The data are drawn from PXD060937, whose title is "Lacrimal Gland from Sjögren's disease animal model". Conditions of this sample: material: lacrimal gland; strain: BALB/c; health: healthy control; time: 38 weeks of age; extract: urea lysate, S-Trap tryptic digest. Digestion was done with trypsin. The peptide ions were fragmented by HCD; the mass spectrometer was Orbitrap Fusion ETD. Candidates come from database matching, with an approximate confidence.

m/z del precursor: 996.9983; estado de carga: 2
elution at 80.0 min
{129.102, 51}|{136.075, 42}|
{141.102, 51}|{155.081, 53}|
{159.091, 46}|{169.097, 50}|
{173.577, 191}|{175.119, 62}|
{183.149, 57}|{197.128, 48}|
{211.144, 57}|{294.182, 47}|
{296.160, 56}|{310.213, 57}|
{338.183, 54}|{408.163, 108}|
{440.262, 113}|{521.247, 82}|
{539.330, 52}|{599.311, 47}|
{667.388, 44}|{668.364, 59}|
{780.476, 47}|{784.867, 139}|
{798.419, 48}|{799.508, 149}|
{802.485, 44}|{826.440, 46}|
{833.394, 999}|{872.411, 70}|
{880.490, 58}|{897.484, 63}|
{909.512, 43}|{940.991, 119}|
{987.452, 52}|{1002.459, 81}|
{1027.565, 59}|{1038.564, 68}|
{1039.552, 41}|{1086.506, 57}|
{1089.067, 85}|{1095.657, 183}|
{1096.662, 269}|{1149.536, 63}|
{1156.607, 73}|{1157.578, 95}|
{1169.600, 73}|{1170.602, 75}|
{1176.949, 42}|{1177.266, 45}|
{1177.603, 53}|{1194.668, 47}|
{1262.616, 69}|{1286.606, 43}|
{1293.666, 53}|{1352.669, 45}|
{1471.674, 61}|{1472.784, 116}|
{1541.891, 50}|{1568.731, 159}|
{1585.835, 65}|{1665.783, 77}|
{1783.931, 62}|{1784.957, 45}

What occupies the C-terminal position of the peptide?
The residue is arginine (R).

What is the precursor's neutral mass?
It is 1991.982 Da, since (m/z − 1.00728) × 2 gives that value.

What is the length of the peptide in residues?
A total of 18 residues.

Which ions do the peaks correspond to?
136.075 Y immonium; 175.119 y_1+; 197.128 b_2-H2O+; 310.213 b_3-H2O+; 338.183 y_2+; 784.867 y_14++; 833.394 y_15++; 872.411 y_6+; 987.452 y_7+; 1086.506 y_8+; 1286.606 y_10+; 1471.674 y_13+; 1568.731 y_14+; 1665.783 y_15+

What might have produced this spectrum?
LTLPPGGAEAVDEYLEYR
Conf.: almost certain, 99%
Next best: n/a
Probably co-isolated: APPSVFAQVPQAPPVLVFK, 2+, precursor 996.57. Ions: 169.097 b_2+; 294.182 y_2+; 798.419 b_8+; 799.508 y_7+; 897.484 b_9+; 1095.657 y_10+